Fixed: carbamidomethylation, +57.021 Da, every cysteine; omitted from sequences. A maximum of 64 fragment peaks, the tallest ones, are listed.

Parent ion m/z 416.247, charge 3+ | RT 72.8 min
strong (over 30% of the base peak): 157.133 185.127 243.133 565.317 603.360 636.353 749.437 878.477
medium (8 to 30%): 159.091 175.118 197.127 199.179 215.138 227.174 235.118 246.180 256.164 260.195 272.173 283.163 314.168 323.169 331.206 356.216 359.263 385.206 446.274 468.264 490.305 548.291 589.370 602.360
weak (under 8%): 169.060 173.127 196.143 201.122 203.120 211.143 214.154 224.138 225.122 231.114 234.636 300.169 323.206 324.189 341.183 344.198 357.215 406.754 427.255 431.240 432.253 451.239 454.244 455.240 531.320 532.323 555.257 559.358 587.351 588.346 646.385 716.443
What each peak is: y1 +R at 175.118, y3 +GV at 331.206, y4 +H at 468.264, y4(2+) at 234.636, y5 +P at 565.317, y5(2+) at 283.163, y6 +A at 636.353, y7 +L at 749.437, y8 +E at 878.477, b2 +IA at 185.127, b3 +A at 256.164, y4-17 at 451.239, y5-17 at 548.291, a2 at 157.133, internal LE-28 at 215.138, internal LE-18 at 225.122, internal PH at 235.118, internal LE at 243.133, internal ALE at 314.168, internal LEL at 356.216, internal AALE at 385.206, internal ALEL at 427.255
ID: IAALELAPHGVR
Reliability: 99%
Mods: none
Elemental formula: C56H95N17O15
Calculated monoisotopic mass: 1245.7194 Da
Explained intensity: 61%
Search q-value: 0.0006

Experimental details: Enzyme used for proteolysis: trypsin. Acquisition details: instrument Q Exactive, fragmentation HCD.